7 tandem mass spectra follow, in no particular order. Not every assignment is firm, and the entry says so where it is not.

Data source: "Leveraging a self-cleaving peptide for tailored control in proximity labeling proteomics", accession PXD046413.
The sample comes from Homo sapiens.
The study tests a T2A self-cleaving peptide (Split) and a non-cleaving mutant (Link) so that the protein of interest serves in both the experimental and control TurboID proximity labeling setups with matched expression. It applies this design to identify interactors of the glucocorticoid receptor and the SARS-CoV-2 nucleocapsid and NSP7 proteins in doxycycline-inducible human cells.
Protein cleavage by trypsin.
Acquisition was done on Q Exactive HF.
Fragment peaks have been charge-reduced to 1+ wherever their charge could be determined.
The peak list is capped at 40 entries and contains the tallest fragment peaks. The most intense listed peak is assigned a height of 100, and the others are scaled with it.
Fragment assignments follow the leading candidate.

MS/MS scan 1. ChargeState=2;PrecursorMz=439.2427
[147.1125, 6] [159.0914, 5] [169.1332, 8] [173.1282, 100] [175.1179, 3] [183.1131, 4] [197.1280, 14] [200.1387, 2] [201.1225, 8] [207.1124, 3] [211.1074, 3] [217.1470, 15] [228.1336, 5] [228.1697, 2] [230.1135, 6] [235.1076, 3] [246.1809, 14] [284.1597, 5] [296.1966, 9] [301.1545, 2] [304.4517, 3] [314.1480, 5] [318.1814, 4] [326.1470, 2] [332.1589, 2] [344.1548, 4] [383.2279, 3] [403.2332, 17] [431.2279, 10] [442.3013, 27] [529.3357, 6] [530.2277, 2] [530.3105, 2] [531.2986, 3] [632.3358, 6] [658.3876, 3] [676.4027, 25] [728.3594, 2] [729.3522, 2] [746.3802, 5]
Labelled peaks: no ion series assigned
Sequence: no reliable match

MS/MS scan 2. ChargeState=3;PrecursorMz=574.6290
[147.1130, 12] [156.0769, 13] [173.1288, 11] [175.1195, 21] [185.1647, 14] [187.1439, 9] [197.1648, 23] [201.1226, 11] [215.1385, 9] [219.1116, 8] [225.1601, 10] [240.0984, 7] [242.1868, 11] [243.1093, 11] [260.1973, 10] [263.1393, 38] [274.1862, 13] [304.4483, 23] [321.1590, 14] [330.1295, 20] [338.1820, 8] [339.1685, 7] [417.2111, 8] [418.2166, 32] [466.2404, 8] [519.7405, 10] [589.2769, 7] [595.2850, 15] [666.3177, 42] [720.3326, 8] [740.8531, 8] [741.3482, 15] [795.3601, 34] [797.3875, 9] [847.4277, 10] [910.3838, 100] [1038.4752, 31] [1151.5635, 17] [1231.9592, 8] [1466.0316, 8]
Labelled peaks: 147.1130 = y1, 1038.4752 = y9, 519.7405 = y9 2+, 740.8531 = y13 2+, 797.3875 = y14 2+, 242.1868 = b2, 225.1601 = b2-NH3
Sequence: KINQLSEENGDLSFK, probability 40%

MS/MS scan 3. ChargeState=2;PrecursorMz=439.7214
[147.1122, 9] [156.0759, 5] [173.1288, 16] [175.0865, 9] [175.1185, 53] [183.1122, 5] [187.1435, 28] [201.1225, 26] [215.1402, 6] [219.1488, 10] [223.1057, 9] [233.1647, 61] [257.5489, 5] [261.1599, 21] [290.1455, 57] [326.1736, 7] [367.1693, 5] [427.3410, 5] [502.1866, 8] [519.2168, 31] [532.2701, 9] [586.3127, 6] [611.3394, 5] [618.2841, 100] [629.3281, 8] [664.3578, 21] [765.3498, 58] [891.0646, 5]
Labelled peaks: 175.1185 = y1, 290.1455 = y2, 519.2168 = y4, 618.2841 = y5, 765.3498 = y6, 261.1599 = b2, 502.1866 = y4-NH3, 233.1647 = a2
Sequence: IFVNDDR, probability 90%

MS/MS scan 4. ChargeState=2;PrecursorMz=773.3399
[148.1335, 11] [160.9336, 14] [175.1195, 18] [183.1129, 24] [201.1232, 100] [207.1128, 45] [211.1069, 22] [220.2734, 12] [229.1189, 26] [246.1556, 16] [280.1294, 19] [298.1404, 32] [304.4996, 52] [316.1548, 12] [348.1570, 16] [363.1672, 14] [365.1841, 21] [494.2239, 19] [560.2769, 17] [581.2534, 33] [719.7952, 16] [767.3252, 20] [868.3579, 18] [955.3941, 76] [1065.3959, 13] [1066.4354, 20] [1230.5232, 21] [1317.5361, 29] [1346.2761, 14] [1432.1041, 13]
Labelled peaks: 175.1195 = y1, 1230.5232 = y10, 201.1232 = b2, 316.1548 = b3, 1066.4354 = y9-NH3, 183.1129 = b2-H2O, 298.1404 = b3-H2O
Sequence: SIDFEDITSM(ox)DTR, probability 35%

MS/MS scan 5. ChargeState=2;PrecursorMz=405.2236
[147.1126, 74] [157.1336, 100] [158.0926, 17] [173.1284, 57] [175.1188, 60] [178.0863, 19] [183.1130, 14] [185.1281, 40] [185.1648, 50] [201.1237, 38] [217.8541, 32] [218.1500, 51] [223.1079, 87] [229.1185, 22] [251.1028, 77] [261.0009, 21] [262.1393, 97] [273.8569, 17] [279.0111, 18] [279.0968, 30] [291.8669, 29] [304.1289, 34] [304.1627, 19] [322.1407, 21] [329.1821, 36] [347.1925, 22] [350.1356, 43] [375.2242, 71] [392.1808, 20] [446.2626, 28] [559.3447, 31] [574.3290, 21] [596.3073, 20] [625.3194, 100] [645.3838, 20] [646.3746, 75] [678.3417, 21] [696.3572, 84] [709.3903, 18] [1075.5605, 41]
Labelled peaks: 147.1126 = y1, 218.1500 = y2, 347.1925 = y3, 446.2626 = y4, 559.3447 = y5, 646.3746 = y6, 251.1028 = b2, 201.1237 = y2-NH3, 329.1821 = y3-H2O, 223.1079 = a2
Sequence: YSLVEAK, probability 98%

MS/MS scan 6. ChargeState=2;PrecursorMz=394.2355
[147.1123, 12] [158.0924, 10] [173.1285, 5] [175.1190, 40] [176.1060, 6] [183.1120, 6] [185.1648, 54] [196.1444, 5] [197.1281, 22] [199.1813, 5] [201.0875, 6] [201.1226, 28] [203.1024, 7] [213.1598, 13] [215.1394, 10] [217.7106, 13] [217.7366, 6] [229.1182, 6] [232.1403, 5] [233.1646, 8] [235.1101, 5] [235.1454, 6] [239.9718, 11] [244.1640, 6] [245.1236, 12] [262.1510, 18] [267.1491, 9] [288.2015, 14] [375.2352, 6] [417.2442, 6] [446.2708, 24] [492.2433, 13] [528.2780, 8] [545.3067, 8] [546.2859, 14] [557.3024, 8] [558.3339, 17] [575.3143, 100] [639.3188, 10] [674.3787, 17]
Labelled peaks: 175.1190 = y1, 262.1510 = y2, 375.2352 = y3, 446.2708 = y4, 575.3143 = y5, 674.3787 = y6, 213.1598 = b2, 158.0924 = y1-NH3, 245.1236 = y2-NH3, 557.3024 = y5-H2O, 185.1648 = a2, 173.1285 = internal-IS-CO, 183.1120 = internal-IS-H2O, 201.0875 = internal-EA, 201.1226 = internal-IS, 229.1182 = internal-VE
Sequence: LVEAISR, probability 95%

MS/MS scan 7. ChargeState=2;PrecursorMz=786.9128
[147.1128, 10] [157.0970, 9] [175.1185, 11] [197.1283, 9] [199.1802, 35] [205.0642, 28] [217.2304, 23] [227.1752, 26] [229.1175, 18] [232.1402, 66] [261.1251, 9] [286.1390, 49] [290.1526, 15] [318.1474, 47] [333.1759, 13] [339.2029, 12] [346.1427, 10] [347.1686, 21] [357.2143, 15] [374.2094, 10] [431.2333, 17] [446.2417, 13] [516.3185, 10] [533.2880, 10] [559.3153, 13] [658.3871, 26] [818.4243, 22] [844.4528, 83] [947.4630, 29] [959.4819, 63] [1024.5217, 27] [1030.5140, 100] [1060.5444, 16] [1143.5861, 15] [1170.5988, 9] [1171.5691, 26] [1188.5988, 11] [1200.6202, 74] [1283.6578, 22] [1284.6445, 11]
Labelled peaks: no ion series assigned
Sequence: not identified